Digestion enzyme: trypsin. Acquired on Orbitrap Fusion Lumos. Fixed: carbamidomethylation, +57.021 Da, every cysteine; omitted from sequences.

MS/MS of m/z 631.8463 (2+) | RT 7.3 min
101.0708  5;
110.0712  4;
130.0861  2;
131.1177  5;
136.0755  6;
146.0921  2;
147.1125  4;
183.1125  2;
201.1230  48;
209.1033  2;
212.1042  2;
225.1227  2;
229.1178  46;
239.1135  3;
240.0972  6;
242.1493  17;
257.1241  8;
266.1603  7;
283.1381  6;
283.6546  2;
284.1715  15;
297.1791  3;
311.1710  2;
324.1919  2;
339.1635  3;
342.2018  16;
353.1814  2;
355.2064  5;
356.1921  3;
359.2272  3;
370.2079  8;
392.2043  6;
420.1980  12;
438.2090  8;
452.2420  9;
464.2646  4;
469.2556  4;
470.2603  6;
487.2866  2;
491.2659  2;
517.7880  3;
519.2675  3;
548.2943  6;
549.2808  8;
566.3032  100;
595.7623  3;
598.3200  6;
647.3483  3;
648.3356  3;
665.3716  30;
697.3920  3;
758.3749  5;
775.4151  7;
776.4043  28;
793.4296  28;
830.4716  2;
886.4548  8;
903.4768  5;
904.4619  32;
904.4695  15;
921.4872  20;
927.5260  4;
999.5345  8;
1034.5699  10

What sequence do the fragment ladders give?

A precursor at m/z 631.8463 with charge 2+ means a neutral mass of 1261.678 Da.

y series, C-terminal residue first, counted from water plus a proton (19.018):
y1 147.1125: +128.0947 = K
y2 284.1715: +137.0590 = H
y3 355.2064: +71.0349 = A
y4 469.2556: +114.0492 = N
y5 566.3032: +97.0476 = P
y6 665.3716: +99.0684 = V
y7 793.4296: +128.0580 = Q
y8 921.4872: +128.0576 = Q
y9 1034.5699: +113.0827 = L/I
From the last y ion to the whole peptide (MH+): 228.12 = a gap that may be D + L/I, or E + V (this step gives no order)

In the b series, reading runs from the N-terminus and begins at a proton (1.007):
b2 229.1178: +228.1105 = a gap that may be D + L/I, or E + V, or M + P (this step gives no order)
b3 342.2018: +113.0840 = L/I
b4 470.2603: +128.0585 = Q
b5 598.3200: +128.0597 = Q
b6 697.3920: +99.0720 = V

Combined: {228.1105}LQQVPNAHK. These steps give only the mass of each gap. Leu and Ile weigh the same, so both are written L.

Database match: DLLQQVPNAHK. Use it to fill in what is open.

DL accounts for the 228.1105 gap (calc. 228.111).
Total: 1261.678 Da calculated, 1261.678 Da from the precursor.

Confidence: secure, 99%
Labelled peaks: 101.0708 immonium Q, 110.0712 immonium H, 130.0861 y1-NH3, 147.1125 y1, 201.1230 a2, 209.1033 internal AH, 212.1042 internal PN, 229.1178 b2, 242.1493 internal LQ, 257.1241 internal QQ, 266.1603 y2-H2O, 283.1381 internal PNA, 283.6546 y5 2+, 284.1715 y2, 311.1710 internal VPN, 324.1919 b3-H2O, 342.2018 b3, 355.2064 y3, 356.1921 internal QQV, 370.2079 internal LQQ, 420.1980 internal PNAH, 469.2556 y4, 470.2603 b4, 517.7880 y9 2+, 549.2808 y5-NH3, 566.3032 y5, 598.3200 b5, 665.3716 y6, 697.3920 b6, 776.4043 y7-NH3, 793.4296 y7, 904.4619 y8-NH3, 921.4872 y8, 1034.5699 y9